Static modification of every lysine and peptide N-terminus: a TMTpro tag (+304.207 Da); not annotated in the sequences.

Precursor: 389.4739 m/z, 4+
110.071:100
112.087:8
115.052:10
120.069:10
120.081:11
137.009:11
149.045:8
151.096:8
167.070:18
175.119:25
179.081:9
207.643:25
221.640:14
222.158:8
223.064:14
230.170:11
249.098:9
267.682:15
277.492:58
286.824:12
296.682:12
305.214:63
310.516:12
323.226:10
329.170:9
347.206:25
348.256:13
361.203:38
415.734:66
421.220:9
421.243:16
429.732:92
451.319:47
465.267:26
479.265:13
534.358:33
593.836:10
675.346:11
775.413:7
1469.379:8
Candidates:
#1 MREHVM[Oxidation]K	98%
Mods: oxidation on M6
Calculated mass: 1553.8667 Da
Precursor error: -0.2 ppm
Share of listed intensity explained: 47%
Bond coverage: 5 of 6
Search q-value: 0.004
From protein: Nucleobindin-1 (NUCB1, Q02818)
Location: 296-302
Taxon: Homo sapiens
Precursor neutral mass: 1553.866 Da
Explained peaks: y1 at 451.319, b2^2+ at 296.682, b3^2+ at 361.203, b4^2+ at 429.732, b4^3+ at 286.824, b5^2+ at 479.265, y2-CH4SO at 534.358, b4-NH3^2+ at 421.220, immonium H at 110.071, immonium R-NH3 at 112.087, intact tag at 305.214

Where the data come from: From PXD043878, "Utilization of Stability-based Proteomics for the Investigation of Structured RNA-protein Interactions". Derived from Homo sapiens. Conditions of this sample: strain: LNCaP; material: nuclear lysate. Digestion: trypsin. How were the spectra acquired? On Orbitrap Exploris 480, using HCD.